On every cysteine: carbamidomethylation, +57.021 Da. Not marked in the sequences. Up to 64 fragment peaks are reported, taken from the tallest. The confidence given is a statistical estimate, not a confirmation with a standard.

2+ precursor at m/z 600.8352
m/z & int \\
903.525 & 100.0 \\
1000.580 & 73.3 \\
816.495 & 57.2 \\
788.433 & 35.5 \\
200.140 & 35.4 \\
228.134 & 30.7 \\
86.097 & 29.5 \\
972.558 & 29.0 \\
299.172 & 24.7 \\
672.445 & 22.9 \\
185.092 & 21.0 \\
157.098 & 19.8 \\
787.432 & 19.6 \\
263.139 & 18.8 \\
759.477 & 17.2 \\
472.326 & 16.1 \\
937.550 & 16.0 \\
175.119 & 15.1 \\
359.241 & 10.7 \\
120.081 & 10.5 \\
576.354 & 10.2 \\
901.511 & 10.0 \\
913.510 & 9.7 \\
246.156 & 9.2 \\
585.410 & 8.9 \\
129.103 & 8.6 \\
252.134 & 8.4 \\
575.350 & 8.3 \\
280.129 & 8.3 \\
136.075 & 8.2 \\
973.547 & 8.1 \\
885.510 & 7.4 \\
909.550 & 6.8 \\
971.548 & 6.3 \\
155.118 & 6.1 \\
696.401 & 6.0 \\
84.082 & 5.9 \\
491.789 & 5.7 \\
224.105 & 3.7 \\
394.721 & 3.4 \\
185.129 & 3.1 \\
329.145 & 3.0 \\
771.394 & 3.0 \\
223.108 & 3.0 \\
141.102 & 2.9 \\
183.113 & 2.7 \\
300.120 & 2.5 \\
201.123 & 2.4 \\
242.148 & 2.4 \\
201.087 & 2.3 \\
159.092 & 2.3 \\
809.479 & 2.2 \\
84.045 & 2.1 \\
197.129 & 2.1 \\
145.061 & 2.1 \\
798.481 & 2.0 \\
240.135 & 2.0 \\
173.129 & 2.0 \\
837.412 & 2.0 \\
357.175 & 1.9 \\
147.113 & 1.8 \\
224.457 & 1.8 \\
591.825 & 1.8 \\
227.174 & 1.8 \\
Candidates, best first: {"[Acetyl]-ASPSGSSLLLAR": 0.99}
Molecular formula: C51H89N15O18
Explained intensity: 55%
Cleavages seen: 10 of 11
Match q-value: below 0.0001
Protein: Ubiquitin-conjugating enzyme E2 2 (BJF96_g3524, A0A2J8DLG9)
Observed mass: 1199.656 Da
Stretches of unproven order: A1-S2
Assignments: 175.12 = y1; 246.16 = y2; 359.24 = y3; 472.33 = y4; 585.41 = y5; 672.45 = y6; 759.48 = y7; 816.50 = y8; 903.53 = y9; 1000.58 = y10; 201.09 = b2; 798.48 = y8-H2O; 885.51 = y9-H2O; 491.79 = y10-H2O^2; 280.13 = b3-H2O; 591.83 = parent-H2O^2; 145.06 = int(SG); 157.10 = int(SP-CO); 173.13 = int(SL-CO); 183.11 = int(SL-H2O); 185.09 = int(SP); 185.13 = int(LA); 201.12 = int(SL); 227.17 = int(LL); 329.15 = int(SPSG); 86.10 = immonium L/I

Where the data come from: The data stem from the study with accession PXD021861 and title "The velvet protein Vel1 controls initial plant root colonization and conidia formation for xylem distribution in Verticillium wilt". Sampled organism(s): Verticillium dahliae JR2. Proteins were cut into peptides with trypsin. MS used: Q Exactive HF. Processing: isotope clusters collapsed and converted to charge 1; other peaks left as measured.